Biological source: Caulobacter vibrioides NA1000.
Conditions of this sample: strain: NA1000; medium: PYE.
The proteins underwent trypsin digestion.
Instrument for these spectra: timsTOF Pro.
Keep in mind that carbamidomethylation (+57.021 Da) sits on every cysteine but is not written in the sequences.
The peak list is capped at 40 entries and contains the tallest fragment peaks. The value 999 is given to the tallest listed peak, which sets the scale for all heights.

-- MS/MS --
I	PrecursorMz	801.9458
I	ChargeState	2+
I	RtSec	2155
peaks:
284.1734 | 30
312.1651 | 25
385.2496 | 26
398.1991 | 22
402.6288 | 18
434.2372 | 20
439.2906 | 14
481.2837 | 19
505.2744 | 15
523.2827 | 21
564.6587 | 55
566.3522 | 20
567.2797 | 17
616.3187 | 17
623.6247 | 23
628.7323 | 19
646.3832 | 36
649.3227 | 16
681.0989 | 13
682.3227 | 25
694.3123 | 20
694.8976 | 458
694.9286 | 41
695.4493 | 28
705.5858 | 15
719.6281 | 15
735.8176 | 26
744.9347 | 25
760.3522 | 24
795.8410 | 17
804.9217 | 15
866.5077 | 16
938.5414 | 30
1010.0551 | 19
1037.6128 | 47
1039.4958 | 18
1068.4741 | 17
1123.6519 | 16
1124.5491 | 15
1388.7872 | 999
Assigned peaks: none
Rank 1: none found
Measured neutral mass: 1601.877 Da